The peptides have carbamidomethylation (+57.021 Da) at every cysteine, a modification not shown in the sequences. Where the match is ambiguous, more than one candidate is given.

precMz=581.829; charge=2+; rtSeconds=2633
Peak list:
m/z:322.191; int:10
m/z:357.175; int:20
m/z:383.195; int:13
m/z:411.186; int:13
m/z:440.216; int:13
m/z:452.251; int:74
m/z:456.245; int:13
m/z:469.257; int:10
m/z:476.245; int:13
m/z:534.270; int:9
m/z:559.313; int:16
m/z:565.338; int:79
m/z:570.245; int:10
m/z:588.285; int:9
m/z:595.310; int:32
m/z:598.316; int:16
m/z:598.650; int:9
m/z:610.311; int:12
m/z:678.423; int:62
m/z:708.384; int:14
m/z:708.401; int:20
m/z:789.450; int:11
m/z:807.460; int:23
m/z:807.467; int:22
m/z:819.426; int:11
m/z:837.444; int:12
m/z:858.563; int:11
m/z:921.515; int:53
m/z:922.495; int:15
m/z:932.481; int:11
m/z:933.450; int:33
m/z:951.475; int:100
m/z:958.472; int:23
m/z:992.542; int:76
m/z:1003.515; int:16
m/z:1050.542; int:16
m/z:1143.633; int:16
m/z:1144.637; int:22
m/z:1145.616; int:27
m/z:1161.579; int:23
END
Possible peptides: {"GLANEIIFSAK": 0.99}
Elemental formula: C53H87N13O16; Calculated monoisotopic mass: 1161.6394 Da; Explained intensity: 42%; Backbone bonds with an ion: 6 of 10; Residues the ladder does not order: G1-L2, F8-K11
Labelled peaks:
- y_5, 565.338
- y_9, 992.542
- y_4, 452.251
- y_6, 678.423
- y_8, 921.515
- y_7, 807.460
- NEI internal, 357.175
- b_6, 598.316
- y_7-H2O, 789.450

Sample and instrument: Origin (species): Chryseobacterium nematophagum. The sample: material: culture supernatant (secreted proteins); time: overnight culture; extract: TCA precipitation. Cleavage enzyme: trypsin. Instrument: timsTOF HT.